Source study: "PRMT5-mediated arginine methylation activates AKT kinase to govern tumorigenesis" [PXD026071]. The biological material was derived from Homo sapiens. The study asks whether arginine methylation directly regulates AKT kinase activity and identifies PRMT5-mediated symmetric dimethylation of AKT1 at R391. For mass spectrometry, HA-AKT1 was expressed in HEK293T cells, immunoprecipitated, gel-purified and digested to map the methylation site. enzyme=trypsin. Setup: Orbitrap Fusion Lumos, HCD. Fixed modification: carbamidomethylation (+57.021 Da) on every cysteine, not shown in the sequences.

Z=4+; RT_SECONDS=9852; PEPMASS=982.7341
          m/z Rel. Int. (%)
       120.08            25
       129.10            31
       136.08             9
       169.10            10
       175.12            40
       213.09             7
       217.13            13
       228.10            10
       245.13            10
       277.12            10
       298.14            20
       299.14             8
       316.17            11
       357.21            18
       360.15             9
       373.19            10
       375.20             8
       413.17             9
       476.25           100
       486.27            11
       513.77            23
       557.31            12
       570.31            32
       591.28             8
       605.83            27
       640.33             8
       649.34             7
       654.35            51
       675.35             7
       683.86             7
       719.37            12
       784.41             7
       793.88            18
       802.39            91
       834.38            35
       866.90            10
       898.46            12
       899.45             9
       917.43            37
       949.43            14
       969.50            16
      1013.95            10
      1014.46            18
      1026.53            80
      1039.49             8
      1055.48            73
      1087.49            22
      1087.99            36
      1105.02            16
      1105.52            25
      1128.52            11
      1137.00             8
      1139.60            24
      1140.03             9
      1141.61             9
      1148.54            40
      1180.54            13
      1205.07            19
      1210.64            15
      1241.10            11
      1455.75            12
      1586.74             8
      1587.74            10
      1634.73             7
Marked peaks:
120.08	immonium F
169.10	internal PA
175.12	y1
213.09	internal DP
217.13	internal PF-CO
245.13	internal PF
277.12	internal FE
298.14	internal PAE
316.17	internal PFA
357.21	b3
373.19	internal PFAG
375.20	y3
413.17	internal DPAE
476.25	y4
486.27	internal PFAGL
513.77	b10²⁺
557.31	internal PFAGLA
570.31	b11²⁺
591.28	y5
605.83	b12²⁺
640.33	b13-H2O²⁺
649.34	b13²⁺
654.35	b6
683.86	b14-H2O²⁺
719.37	b15-H2O²⁺
802.39	y15-CH4SO²⁺
834.38	y15²⁺
898.46	b8
917.43	y17-CH4SO²⁺
949.43	y17²⁺
969.50	b9
1013.95	y18²⁺
1014.46	y18²⁺ M+1
1026.53	b10
1039.49	y8
1055.48	y19-CH4SO²⁺
1087.49	y19²⁺
1087.99	y19²⁺ M+1
1148.54	y21-CH4SO²⁺
1180.54	y21²⁺
1210.64	b12
1455.75	b15
Sequence: KLDPAEPFAGLASSALSVFETEPGGGGM[+15.9949]RW[+15.9949]FVDTAER (0.45) / KLDPAEPFAGLASSALSVFETEP[+15.9949]GGGGMRW[+15.9949]FVDTAER (0.20) / KLDPAEPFAGLASSALSVFETEP[+15.9949]GGGGM[+15.9949]RWFVDTAER (0.05)
Precursor neutral mass: 3926.907 Da